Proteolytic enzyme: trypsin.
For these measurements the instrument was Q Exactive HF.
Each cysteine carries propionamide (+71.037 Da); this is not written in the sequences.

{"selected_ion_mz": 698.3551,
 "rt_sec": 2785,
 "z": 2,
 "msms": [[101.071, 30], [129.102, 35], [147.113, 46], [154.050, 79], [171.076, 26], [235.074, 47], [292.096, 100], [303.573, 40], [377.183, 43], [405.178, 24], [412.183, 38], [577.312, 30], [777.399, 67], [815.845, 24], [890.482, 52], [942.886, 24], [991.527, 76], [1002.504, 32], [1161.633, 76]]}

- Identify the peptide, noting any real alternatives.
  SM(+15.99)GLTLAESELTK
Match confidence: very strong, 99%

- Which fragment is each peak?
  129.10 -> y1-18, 147.11 -> y1, 171.08 -> b2-64, 235.07 -> b2, 292.10 -> b3, 377.18 -> a4, 405.18 -> b4, 577.31 -> y5, 777.40 -> y7, 890.48 -> y8, 991.53 -> y9, 1161.63 -> y11

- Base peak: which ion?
  m/z 292.096 is b3: the first 3 residues (SMG), charge 1+.

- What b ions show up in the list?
  b2, b3 and b4.

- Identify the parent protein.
  Rho guanine nucleotide exchange factor 12 (ARHGEF12, A0A3Q1MN47), residues 488 to 500 (not unique: other genes encoding it, 1).

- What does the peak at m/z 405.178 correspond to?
  The peak at m/z 405.178 is the ion b4, which here means the first 4 residues (SMGL), charge 1+.